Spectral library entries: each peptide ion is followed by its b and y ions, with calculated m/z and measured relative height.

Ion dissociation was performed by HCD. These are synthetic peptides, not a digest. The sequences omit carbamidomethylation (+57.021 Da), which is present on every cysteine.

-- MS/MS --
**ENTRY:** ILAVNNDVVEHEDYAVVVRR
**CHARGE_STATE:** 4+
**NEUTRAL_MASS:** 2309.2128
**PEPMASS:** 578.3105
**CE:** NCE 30
| Ion m/z | rel_int % | ion |
| ---: | ---: | ---: |
| 175.119 | 18 | y(1) |
| 227.175 | 72 | b(2) |
| 298.213 | 20 | b(3) |
| 415.223 | 5 | y(10)^3 |
| 431.767 | 18 | y(7)^2 |
| 489.280 | 13 | y(8)^2 |
| 491.260 | 8 | y(12)^3 |
| 524.283 | 6 | y(13)^3 |
| 529.357 | 4 | y(4) |
| 553.801 | 8 | y(9)^2 |
| 562.625 | 4 | y(14)^3 |
| 600.639 | 12 | y(15)^3 |
| 622.331 | 25 | y(10)^2 |
| 638.654 | 89 | y(16)^3 |
| 671.676 | 54 | y(17)^3 |
| 686.852 | 47 | y(11)^2 |
| 695.355 | 81 | y(18)^3 |
| 733.050 | 16 | y(19)^3 |
| 736.386 | 100 | y(12)^2 |
| 740.394 | 4 | b(7) |
| 785.920 | 46 | y(13)^2 |
| 843.434 | 46 | y(14)^2 |
| 862.526 | 8 | y(7) |
| 900.455 | 51 | y(15)^2 |
| 957.477 | 85 | y(16)^2 |
| 1007.011 | 8 | y(17)^2 |

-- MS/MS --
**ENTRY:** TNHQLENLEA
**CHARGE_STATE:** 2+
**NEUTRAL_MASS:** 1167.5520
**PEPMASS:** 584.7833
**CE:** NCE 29
| Ion m/z | rel_int % | ion |
| ---: | ---: | ---: |
| 219.098 | 14 | y(2) |
| 332.182 | 6 | y(3) |
| 353.157 | 10 | b(3) |
| 362.175 | 4 | b(6)^2 |
| 419.196 | 33 | b(7)^2 |
| 475.738 | 40 | b(8)^2 |
| 481.215 | 21 | b(4) |
| 540.259 | 4 | b(9)^2 |
| 594.299 | 26 | b(5) |
| 723.342 | 40 | b(6) |
| 837.385 | 100 | b(7) |
| 950.469 | 72 | b(8) |

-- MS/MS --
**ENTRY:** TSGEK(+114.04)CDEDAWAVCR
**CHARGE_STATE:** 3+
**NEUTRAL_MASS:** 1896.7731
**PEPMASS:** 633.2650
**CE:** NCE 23
| Ion m/z | rel_int % | ion |
| ---: | ---: | ---: |
| 175.119 | 4 | y(1) |
| 189.087 | 17 | b(2) |
| 253.131 | 4 | y(4)^2 |
| 335.150 | 12 | y(2) |
| 346.171 | 25 | y(5)^2 |
| 375.151 | 7 | b(4) |
| 381.689 | 4 | y(6)^2 |
| 434.218 | 44 | y(3) |
| 446.677 | 3 | b(7)^2 |
| 505.255 | 100 | y(4) |
| 511.198 | 4 | b(8)^2 |
| 568.712 | 17 | b(9)^2 |
| 604.230 | 22 | b(10)^2 |
| 617.289 | 5 | b(5) |
| 691.334 | 64 | y(5) |
| 697.270 | 16 | b(11)^2 |
| 732.788 | 10 | b(12)^2 |
| 762.372 | 17 | y(6) |
| 855.354 | 43 | y(13)^2 |
| 877.398 | 12 | y(7) |
| 892.346 | 4 | b(7) |
| 898.870 | 7 | y(14)^2 |
| 1006.441 | 5 | y(8) |
| 1136.416 | 5 | b(9) |
| 1207.453 | 32 | b(10) |

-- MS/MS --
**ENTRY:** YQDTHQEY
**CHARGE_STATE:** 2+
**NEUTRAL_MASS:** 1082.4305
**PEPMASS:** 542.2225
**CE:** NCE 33
| Ion m/z | rel_int % | ion |
| ---: | ---: | ---: |
| 182.081 | 83 | y(1) |
| 292.129 | 52 | b(2) |
| 323.135 | 2 | b(5)^2 |
| 387.164 | 12 | b(6)^2 |
| 407.156 | 13 | b(3) |
| 439.182 | 21 | y(3) |
| 451.686 | 19 | b(7)^2 |
| 460.691 | 3 | y(7)^2 |
| 508.204 | 3 | b(4) |
| 576.241 | 49 | y(4) |
| 645.263 | 16 | b(5) |
| 677.289 | 31 | y(5) |
| 773.321 | 17 | b(6) |
| 792.316 | 100 | y(6) |
| 902.364 | 39 | b(7) |
| 920.374 | 29 | y(7) |